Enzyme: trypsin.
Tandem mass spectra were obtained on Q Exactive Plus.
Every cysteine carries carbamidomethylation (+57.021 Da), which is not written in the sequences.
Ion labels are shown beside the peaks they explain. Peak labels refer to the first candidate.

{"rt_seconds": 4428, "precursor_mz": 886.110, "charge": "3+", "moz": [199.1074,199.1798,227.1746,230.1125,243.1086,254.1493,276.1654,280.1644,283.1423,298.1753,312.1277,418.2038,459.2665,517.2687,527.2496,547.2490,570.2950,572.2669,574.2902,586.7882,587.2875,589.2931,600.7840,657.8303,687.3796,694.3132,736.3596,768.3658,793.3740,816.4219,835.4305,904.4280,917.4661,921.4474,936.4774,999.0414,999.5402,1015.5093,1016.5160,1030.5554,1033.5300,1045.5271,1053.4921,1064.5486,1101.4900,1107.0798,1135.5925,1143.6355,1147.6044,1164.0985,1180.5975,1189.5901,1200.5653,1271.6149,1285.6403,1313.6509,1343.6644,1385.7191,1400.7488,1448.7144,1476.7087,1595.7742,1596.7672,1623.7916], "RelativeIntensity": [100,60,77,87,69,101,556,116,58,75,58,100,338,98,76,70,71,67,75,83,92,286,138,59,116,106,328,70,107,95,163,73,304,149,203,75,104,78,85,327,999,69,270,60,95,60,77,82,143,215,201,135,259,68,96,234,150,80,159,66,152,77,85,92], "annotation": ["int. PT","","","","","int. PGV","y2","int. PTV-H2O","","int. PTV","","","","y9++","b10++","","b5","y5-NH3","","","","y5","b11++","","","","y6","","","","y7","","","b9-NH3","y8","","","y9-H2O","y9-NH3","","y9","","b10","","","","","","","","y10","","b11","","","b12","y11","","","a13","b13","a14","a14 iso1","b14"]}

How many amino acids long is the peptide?
23 residues.

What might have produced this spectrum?
* VADQRPGVDDFIYFPTVFPTDTR - near certain